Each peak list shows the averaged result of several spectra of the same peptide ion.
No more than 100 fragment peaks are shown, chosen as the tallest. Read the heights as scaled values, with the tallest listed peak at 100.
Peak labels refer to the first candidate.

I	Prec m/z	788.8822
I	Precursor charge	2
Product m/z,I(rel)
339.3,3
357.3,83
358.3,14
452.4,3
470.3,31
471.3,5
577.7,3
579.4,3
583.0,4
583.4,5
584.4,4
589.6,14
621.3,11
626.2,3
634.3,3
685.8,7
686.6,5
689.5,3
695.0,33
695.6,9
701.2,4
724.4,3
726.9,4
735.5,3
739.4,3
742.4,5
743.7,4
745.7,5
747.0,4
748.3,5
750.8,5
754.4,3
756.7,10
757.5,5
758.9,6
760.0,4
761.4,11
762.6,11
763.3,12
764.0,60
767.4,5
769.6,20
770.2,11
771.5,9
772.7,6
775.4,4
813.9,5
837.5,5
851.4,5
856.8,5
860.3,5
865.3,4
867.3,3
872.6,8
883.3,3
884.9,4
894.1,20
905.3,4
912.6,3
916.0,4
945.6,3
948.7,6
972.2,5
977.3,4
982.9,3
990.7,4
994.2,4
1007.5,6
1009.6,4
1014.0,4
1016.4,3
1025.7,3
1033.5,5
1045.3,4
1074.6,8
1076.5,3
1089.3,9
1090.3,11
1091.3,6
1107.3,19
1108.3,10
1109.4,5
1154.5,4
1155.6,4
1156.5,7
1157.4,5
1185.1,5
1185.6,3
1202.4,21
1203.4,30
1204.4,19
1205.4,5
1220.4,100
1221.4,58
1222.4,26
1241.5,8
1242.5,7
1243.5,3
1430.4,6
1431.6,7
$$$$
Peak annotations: 357.3 [y3]; 358.3 [y3 isotope]; 470.3 [y4]; 471.3 [y4 isotope]; 583.4 [y5]; 621.3 [y10 2+]; 695.0 [y11 2+]; 977.3 [b8-NH3]; 994.2 [b8]; 1007.5 [y8]; 1089.3 [b9-H2O]; 1090.3 [b9-NH3]; 1091.3 [b9-NH3 isotope]; 1107.3 [b9]; 1108.3 [b9 isotope]; 1154.5 [y9]; 1202.4 [b10-H2O]; 1203.4 [b10-NH3]; 1204.4 [b10-NH3 isotope]; 1220.4 [b10]; 1221.4 [b10 isotope]; 1241.5 [y10]; 1242.5 [y10 isotope]
Rank 1: GMFSM(ox)M(ox)NYLLPLK
Chance of being right: 99%
Chemical formula: C71H113N15O19S3; Share of listed intensity explained: 50%; Protein's organism: Escherichia coli

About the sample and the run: The sample material stems from Escherichia coli. Fragment ions were generated by CID. Low-resolution MS/MS; allow 0.5 m/z on fragment masses.